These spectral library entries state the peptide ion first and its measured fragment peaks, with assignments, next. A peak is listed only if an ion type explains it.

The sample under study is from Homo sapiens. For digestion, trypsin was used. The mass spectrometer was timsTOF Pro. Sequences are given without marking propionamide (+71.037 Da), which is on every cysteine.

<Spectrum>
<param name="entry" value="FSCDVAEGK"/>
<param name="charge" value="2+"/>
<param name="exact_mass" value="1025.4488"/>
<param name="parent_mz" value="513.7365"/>
<peak_mz>201.086 235.108 315.169 377.112 389.151 404.215 440.201 460.191 476.186 503.285 524.182 618.312 676.278 774.344 775.328 792.355 861.378 879.390</peak_mz>
<h>8 9 17 16 15 39 10 5 20 29 12 72 5 8 8 100 11 79</h>
<annotation>"internal AE" "b2" "y3-H2O" "internal SCD" "internal CDV" "y4" "y8 2+" "internal CDVA" "internal SCDV" "y5" "b4" "y6" "b6-H2O" "y7-H2O" "y7-NH3" "y7" "y8-H2O" "y8"</annotation>
</Spectrum>
Posterior probability: 0.99

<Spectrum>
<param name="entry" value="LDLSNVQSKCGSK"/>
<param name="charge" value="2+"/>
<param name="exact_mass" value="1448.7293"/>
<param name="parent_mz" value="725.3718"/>
<peak_mz>291.166 342.202 465.215 511.262 525.260 554.781 611.316 625.319 642.349 668.835 680.336 716.369 716.869 808.393 907.463 1021.522 1108.545 1159.562</peak_mz>
<h>19 15 34 21 11 49 100 11 10 51 37 17 55 27 36 24 33 9</h>
<annotation>"y3" "b3" "y4" "y9 2+" "b5-H2O" "y10 2+" "y11 2+" "b6-NH3" "b6" "y12 2+" "y6" "parent-H2O 2+" "parent-NH3 2+" "y7" "y8" "y9" "y10" "b10"</annotation>
</Spectrum>
Posterior probability: 0.99